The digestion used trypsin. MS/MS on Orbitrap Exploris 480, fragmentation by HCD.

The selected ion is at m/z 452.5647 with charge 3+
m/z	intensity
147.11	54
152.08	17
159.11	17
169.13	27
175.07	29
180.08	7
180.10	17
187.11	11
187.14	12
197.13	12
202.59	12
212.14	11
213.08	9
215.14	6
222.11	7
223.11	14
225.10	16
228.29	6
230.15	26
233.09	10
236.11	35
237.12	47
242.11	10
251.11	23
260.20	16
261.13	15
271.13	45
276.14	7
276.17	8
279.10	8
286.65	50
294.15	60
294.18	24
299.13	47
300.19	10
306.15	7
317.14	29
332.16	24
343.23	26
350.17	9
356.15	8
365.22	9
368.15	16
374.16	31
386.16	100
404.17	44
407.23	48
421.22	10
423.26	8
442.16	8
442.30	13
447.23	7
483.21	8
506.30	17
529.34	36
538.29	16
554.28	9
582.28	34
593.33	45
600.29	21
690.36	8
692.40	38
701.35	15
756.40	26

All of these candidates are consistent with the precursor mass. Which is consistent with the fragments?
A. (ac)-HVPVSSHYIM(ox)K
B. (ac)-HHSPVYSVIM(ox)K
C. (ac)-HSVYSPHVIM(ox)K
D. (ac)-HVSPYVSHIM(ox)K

Which one? B, (ac)-HHSPVYSVIM(ox)K.

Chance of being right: 90%
Identified fragments:
  147.11 y1
  294.15 y2
  407.23 y3
  506.30 y4
  593.33 y5
  756.40 y6
  180.08 b1
  317.14 b2
  404.17 b3
  202.59 b3++
  600.29 b5
  230.15 y2-CH4SO
  276.14 y2-H2O
  343.23 y3-CH4SO
  442.30 y4-CH4SO
  529.34 y5-CH4SO
  692.40 y6-CH4SO
  299.13 b2-H2O
  386.16 b3-H2O
  483.21 b4-H2O
  242.11 b4-H2O++
  582.28 b5-H2O
  152.08 a1
  159.11 internal-SV-CO
  169.13 internal-PV-CO
  187.11 internal-SV
  197.13 internal-PV
  225.10 internal-HS
  261.13 internal-IM(ox)
  300.19 internal-SVI
  332.16 internal-VYS-H2O
  350.17 internal-VYS
  421.22 internal-HSPV
  447.23 internal-SPVY